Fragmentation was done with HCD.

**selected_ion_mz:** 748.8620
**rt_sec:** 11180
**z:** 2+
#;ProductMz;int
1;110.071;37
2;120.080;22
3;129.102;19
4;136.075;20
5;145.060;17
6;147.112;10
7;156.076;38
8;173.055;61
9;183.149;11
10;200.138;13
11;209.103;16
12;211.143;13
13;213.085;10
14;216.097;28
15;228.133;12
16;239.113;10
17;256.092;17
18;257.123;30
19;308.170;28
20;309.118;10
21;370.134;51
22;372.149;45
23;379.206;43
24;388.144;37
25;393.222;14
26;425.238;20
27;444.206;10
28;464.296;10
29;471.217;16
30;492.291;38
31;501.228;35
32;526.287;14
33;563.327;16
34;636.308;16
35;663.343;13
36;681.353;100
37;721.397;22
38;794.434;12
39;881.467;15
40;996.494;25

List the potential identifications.
(+43.01)-ETNLDSLPLVDTH - 0.99

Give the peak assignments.
- 681.353: y6
- 173.055: b1
- 370.134: b3-H2O
- 372.149: y3
- 156.076: y1
- 388.144: b3
- 110.071: Imm-H
- 501.228: b4
- 257.123: y2
- 216.097: int(TN)
- 996.494: y9
- 425.238: int(PLVD)
- 145.060: a1
- 256.092: b2-H2O
- 471.217: y4
- 881.467: y8
- 526.287: int(PLVDT)
- 211.143: int(LP)
- 663.343: y6-H2O
- 200.138: int(NL-CO)
- 228.133: int(NL)
- 794.434: y7
- 183.149: int(LP-CO)
- 239.113: y2-H2O
- 444.206: int(TNLD)

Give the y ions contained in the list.
y1, y2, y3, y4, y6, y7, y8 and y9.

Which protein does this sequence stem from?
Vimentin (VIM, P08670), residues 425 to 437.

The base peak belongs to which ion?
The ion observed at m/z 681.353 is y6. It represents the last 6 residues (PLVDTH), charge 1+.

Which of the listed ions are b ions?
b1, b3 and b4.